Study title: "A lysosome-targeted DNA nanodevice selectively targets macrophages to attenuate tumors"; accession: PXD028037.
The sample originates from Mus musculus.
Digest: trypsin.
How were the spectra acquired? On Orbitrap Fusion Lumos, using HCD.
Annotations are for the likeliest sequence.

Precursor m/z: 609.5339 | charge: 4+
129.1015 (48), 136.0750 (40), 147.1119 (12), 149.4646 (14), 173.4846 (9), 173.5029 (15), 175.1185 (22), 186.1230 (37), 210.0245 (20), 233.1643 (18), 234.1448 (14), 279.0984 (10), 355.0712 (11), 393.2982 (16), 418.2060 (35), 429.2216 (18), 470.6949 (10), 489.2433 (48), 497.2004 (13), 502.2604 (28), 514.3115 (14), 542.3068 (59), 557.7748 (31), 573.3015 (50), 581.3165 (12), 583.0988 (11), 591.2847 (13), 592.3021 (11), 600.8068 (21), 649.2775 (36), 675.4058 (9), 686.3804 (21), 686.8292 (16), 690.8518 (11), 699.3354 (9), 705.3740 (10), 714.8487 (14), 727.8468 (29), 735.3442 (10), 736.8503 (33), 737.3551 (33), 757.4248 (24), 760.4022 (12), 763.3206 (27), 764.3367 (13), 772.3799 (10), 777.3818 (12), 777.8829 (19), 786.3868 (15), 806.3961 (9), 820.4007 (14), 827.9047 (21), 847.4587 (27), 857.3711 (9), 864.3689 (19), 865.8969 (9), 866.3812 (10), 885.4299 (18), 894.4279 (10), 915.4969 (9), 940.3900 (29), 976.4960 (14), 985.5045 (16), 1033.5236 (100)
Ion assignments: [(175.1185, "y1+ +R"), (418.2060, "y3+ +QD"), (489.2433, "y4+ +A"), (649.2775, "y5+ +C(+57.02)"), (763.3206, "y6+ +N"), (864.3689, "y7+ +T"), (429.2216, "b4+"), (542.3068, "b5+ +L"), (705.3740, "b6+ +Y"), (820.4007, "b7+ +D"), (736.8503, "b13++"), (786.3868, "b14++ +V"), (857.3711, "y15-NH3++"), (727.8468, "b13-H2O++"), (777.3818, "b14-H2O++"), (827.9047, "b15-H2O++"), (514.3115, "a5+"), (136.0750, "immonium Y"), (737.3551, "b13++ isotope"), (777.8829, "b14-H2O++ isotope")]
First choice: RQSGLYDGQTHQTVTNC(+57.02)AQDR
ID confidence: 0.99
Runners-up: none
Molecular formula: C97H155N35O37S | Monoisotopic mass: 2434.1044 Da | Intensity explained: 38% | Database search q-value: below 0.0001 | Organism: Mus musculus | Measured neutral mass: 2434.106 Da | Order taken from the database: R1-G4, G8-T13, Q19-D20
Looks chimeric with: GKGEGDLSQLSK [z=2] - y1+ 147.1119, b2+ 186.1230, y2+ 234.1448, y6+ 675.4058, y8+ 847.4587, y9+ 976.4960, b10+ 985.5045, y10+ 1033.5236